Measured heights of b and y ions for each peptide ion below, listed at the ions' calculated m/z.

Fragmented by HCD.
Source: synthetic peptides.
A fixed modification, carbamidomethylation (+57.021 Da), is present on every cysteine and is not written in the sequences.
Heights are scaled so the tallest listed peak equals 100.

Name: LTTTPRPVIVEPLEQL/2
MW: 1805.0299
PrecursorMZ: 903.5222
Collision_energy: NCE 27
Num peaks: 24
132.102 3 y1
215.139 5 b2
260.160 27 y2
389.203 9 y3
417.234 2 b4
490.300 2 b9^2+
502.287 1 y4
539.835 3 b10^2+
599.340 60 y5
604.356 9 b11^2+
652.882 11 b12^2+
670.388 3 b6
695.409 3 y12^2+
709.424 3 b13^2+
728.383 6 y6
773.946 8 b14^2+
837.975 4 b15^2+
866.509 6 b8
979.594 14 b9
1078.662 25 b10
1207.704 100 b11
1389.810 10 y12
1417.841 19 b13
1546.884 33 b14

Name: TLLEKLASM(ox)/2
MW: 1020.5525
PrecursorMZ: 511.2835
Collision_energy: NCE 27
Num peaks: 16
166.053 8 y1
215.139 54 b2
253.085 11 y2
324.122 2 y3
328.223 5 b3
404.218 11 y7^2+
437.206 4 y4
457.266 2 b4
460.760 3 y8^2+
565.301 12 y5
694.344 33 y6
698.445 2 b6
769.482 5 b7
807.428 100 y7
856.514 2 b8
920.512 2 y8

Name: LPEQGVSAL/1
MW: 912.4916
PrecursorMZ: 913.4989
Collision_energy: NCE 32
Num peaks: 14
203.139 9 y2
211.144 62 b2
290.171 12 y3
340.187 68 b3
389.239 3 y4
446.261 6 y5
468.245 97 b4
525.267 97 b5
574.320 29 y6
624.335 100 b6
703.362 3 y7
711.367 35 b7
782.404 44 b8
800.415 74 y8

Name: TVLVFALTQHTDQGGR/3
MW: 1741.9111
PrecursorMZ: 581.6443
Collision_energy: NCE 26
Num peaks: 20
201.123 34 b2
289.162 1 y3
314.207 19 b3
385.681 2 y7^2+
413.276 5 b4
417.220 6 y4
500.234 7 y9^2+
532.247 2 y5
556.776 11 y10^2+
592.294 19 y11^2+
633.295 5 y6
665.829 78 y12^2+
715.363 44 y13^2+
770.354 9 y7
771.905 100 y14^2+
821.439 2 y15^2+
898.413 4 y8
999.460 6 y9
1112.544 2 y10
1183.581 2 y11

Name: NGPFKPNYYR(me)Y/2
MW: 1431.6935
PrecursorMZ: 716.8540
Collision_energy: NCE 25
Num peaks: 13
269.124 8 b3
416.193 8 b4
509.261 4 y7^2+
515.261 1 y3
544.288 8 b5
626.317 6 b10^2+
631.322 32 y9^2+
659.833 27 y10^2+
792.367 2 y5
889.420 100 y6
918.447 1 b8
1017.515 8 y7
1164.584 4 y8

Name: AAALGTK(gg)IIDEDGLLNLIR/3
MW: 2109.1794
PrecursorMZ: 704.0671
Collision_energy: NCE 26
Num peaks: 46
143.081 29 b2
175.119 17 y1
214.119 63 b3
288.203 16 y2
314.711 3 y5^2+
327.203 25 b4
371.253 2 y6^2+
384.224 6 b5
399.763 2 y7^2+
401.287 11 y3
420.751 2 b8^2+
457.277 4 y8^2+
477.293 1 b9^2+
485.272 6 b6
515.330 63 y4
521.798 3 y9^2+
534.806 4 b10^2+
579.312 4 y10^2+
628.414 97 y5
635.854 7 y11^2+
656.841 6 b12^2+
685.352 13 b13^2+
692.396 6 y12^2+
727.410 11 b7
741.498 16 y6
741.894 6 b14^2+
798.520 43 y7
813.465 15 y13^2+
840.494 24 b8
863.989 27 y14^2+
892.499 100 y15^2+
911.999 6 b17^2+
913.547 33 y8
949.041 35 y16^2+
953.578 14 b9
984.560 37 y17^2+
1020.078 3 y18^2+
1042.589 14 y9
1068.605 7 b10
1157.616 35 y10
1197.647 3 b11
1270.700 17 y11
1312.674 2 b12
1369.696 9 b13
1383.784 8 y12
1482.780 3 b14

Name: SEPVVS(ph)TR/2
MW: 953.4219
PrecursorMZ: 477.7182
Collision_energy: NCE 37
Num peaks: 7
175.119 100 y1
217.082 87 b2
276.167 84 y2
369.681 68 y6^2+
443.165 21 y3
542.233 9 y4
738.355 29 y6

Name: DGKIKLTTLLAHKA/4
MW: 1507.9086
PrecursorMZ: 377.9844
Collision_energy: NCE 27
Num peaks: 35
173.056 6 b2
178.108 11 y3^2+
213.627 17 y4^2+
218.150 38 y2
270.169 23 y5^2+
271.668 3 b5^2+
301.151 16 b3
323.203 6 y9^3+
326.711 12 y6^2+
328.211 15 b6^2+
355.209 65 y3
377.235 25 y7^2+
378.734 13 b7^2+
403.596 11 y11^3+
414.235 27 b4
426.246 100 y4
427.758 43 y8^2+
429.258 30 b8^2+
431.263 4 b12^3+
446.294 12 y12^3+
465.301 24 y13^3+
473.961 5 b13^3+
484.300 14 y9^2+
485.800 32 b9^2+
539.330 54 y5
542.330 18 b5
548.348 5 y10^2+
604.890 3 y11^2+
652.414 20 y6
655.414 7 b6
753.462 7 y7
756.461 5 b7
854.509 2 y8
857.509 9 b8
970.593 5 b9

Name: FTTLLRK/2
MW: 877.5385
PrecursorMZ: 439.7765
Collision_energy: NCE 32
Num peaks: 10
147.113 2 y1
249.123 15 b2
265.195 2 y4^2+
303.214 4 y2
315.719 9 y5^2+
366.242 12 y6^2+
416.298 20 y3
529.382 29 y4
630.430 100 y5
731.477 43 y6

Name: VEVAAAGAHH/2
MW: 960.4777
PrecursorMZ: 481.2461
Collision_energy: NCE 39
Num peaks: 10
156.077 28 y1
229.118 100 b2
293.136 22 y2
328.187 11 b3
364.173 4 y3
421.194 15 y4
492.231 24 y5
563.268 27 y6
634.306 39 y7
733.374 20 y8

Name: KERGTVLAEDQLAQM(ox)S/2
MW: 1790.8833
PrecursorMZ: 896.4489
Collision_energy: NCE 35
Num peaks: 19
106.050 9 y1
253.085 83 y2
258.145 11 b2
381.144 29 y3
414.246 12 b3
452.181 11 y4
492.777 17 b9^2+
550.291 30 b10^2+
614.320 52 b11^2+
670.862 21 b12^2+
671.383 32 b6
706.381 13 b13^2+
784.468 45 b7
855.505 23 b8
984.547 31 b9
1099.574 100 b10
1227.633 31 b11
1340.717 17 b12
1411.754 22 b13

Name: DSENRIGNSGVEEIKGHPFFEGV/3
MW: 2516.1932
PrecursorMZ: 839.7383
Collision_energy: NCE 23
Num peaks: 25
118.086 4 y1
175.108 6 y2
304.150 5 y3
451.219 17 y4
509.261 4 y9^2+
515.731 6 b10^2+
565.265 8 b11^2+
629.787 8 b12^2+
694.308 17 b13^2+
695.340 51 y6
715.337 7 b6
750.850 5 b14^2+
772.358 10 b7
814.897 4 b15^2+
843.408 8 b16^2+
889.420 16 y8
911.938 100 b17^2+
960.464 4 b18^2+
1017.515 6 y9
1030.455 6 b10
1033.998 31 b19^2+
1107.532 13 b20^2+
1129.523 5 b11
1172.054 5 b21^2+
1200.564 4 b22^2+